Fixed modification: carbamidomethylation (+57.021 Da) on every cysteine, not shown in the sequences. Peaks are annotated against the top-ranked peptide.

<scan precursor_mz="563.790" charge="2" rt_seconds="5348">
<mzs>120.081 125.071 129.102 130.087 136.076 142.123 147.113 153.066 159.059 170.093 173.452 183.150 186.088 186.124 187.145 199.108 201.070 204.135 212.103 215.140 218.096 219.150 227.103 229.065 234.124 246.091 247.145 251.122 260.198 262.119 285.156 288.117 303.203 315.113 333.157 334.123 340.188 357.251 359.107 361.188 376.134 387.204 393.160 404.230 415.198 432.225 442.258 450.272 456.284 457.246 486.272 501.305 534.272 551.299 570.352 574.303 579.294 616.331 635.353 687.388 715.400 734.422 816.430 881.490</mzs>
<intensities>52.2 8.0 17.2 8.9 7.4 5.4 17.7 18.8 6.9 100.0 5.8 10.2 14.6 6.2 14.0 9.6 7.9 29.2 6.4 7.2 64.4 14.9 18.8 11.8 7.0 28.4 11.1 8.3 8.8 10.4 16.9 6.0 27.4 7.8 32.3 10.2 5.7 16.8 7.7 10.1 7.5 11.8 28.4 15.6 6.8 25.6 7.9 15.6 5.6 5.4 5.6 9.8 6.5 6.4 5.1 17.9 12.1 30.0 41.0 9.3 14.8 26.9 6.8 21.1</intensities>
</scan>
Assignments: y1 +K at 147.113; y2 +G at 204.135; y3 +V at 303.203; y4 +F at 450.272; y6 +AN at 635.353; y7 +V at 734.422; y8 +F at 881.490; b2 +NM at 246.091; b3 +F at 393.160; y1-H2O at 129.102; y1-NH3 at 130.087; y2-H2O at 186.124; b2-NH3 at 229.065; b3-NH3 at 376.134; a2 at 218.096; internal-VAN at 285.156; internal-ANF at 333.157; internal-NFV at 361.188; internal-FVAN at 432.225; immonium F at 120.081
Putative IDs:
#1 NMFVANFVGK | 99%
Theoretical neutral mass: 1125.5641 Da; Share of listed intensity explained: 48%; Bond coverage: 7 of 9; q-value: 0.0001; Protein match: ABC transporter, ATP-binding protein (HMPREF0397_0119, D5RA84); Protein positions: 231-240; Taxon: Fusobacterium nucleatum; Precursor neutral mass: 1125.565 Da

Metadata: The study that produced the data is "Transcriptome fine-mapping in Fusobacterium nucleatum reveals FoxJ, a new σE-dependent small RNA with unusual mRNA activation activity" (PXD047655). The biological source of the sample is Fusobacterium nucleatum subsp. nucleatum ATCC 23726. Sample conditions: strain: ATCC 23726; material: cells; genome: NZ_CP028109.1. Protein digestion was performed with trypsin. The peptide ions were fragmented by HCD; the mass spectrometer was Orbitrap Fusion.